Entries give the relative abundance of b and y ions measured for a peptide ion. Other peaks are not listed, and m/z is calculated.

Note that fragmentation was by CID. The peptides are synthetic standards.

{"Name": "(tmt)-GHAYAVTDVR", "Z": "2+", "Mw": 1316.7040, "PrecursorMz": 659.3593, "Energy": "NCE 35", "peak_list": [[274.19, 65, "y2+"], [287.19, 1, "b1+"], [365.20, 3, "b5++"], [414.73, 2, "b6++"], [424.25, 5, "b2+"], [495.29, 8, "b3+"], [522.77, 7, "b8++"], [572.30, 2, "b9++"], [589.33, 2, "y5+"], [729.39, 4, "b5+"], [823.43, 4, "y7+"], [828.46, 7, "b6+"], [894.47, 4, "y8+"], [929.50, 1, "b7+"], [1031.53, 2, "y9+"], [1044.53, 100, "b8+"], [1143.60, 2, "b9+"]]}

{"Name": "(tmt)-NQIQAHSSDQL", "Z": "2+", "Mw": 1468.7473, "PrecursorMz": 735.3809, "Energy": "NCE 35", "peak_list": [[260.16, 2, "y2+"], [344.21, 5, "b1+"], [375.19, 2, "y3+"], [461.26, 26, "b6++"], [472.27, 11, "b2+"], [504.77, 26, "b7++"], [548.29, 10, "b8++"], [549.25, 9, "y5+"], [563.78, 2, "y10++"], [585.36, 21, "b3+"], [605.80, 86, "b9++"], [669.83, 100, "b10++"], [686.31, 31, "y6+"], [713.41, 91, "b4+"], [757.35, 15, "y7+"], [784.45, 58, "b5+"], [885.41, 6, "y8+"], [921.51, 52, "b6+"], [998.49, 3, "y9+"], [1008.54, 9, "b7+"], [1095.57, 2, "b8+"], [1210.60, 10, "b9+"]]}

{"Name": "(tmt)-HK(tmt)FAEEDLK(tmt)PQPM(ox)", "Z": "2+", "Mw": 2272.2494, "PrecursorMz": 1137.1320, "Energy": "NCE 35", "peak_list": [[479.78, 1, "y6++"], [488.22, 6, "y4+"], [601.82, 2, "y8++"], [658.36, 2, "b7++"], [701.86, 1, "y10++"], [724.49, 9, "b2+"], [775.39, 2, "y11++"], [845.48, 11, "y5+"], [871.56, 7, "b3+"], [893.53, 81, "b9++"], [942.59, 5, "b4+"], [954.02, 3, "y12++"], [958.56, 35, "y6+"], [1006.08, 100, "b11++"], [1054.61, 11, "b12++"], [1071.64, 20, "b5+"], [1073.59, 60, "y7+"], [1200.68, 10, "b6+"], [1202.63, 2, "y8+"], [1315.70, 67, "b7+"], [1331.67, 1, "y9+"], [1402.71, 4, "y10+"], [1428.79, 14, "b8+"], [1549.78, 9, "y11+"], [1786.05, 63, "b9+"], [1907.03, 2, "y12+"]]}